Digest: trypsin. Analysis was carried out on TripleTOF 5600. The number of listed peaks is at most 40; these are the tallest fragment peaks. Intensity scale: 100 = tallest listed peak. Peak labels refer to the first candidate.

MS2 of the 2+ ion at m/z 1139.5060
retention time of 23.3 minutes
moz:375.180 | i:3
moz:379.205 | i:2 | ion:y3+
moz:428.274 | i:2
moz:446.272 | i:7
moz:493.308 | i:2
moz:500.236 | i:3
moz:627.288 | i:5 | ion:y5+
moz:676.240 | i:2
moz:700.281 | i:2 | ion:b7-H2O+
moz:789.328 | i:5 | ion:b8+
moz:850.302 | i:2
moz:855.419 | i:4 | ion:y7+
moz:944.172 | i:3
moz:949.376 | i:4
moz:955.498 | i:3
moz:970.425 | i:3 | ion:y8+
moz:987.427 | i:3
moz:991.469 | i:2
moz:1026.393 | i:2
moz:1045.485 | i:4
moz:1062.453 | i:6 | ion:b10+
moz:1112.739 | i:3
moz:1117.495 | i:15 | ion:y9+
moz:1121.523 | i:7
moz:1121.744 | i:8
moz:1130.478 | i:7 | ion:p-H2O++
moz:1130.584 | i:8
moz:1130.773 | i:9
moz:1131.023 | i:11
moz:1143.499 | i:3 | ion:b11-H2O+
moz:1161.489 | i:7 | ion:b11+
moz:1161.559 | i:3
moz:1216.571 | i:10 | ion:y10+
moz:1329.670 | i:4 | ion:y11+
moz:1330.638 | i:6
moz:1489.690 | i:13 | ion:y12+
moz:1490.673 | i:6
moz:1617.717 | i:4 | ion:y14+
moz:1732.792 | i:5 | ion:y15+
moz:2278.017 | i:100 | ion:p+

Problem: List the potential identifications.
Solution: {"DLTSEDGAC(+57.02)LVFDEVM(+15.99)TGFR": "99%"}

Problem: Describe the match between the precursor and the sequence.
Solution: The error is +2.0 ppm, given a calculated m/z of 1139.5038.

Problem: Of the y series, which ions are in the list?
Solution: y3, y5, y7, y8, y9, y10, y11, y12, y14 and y15.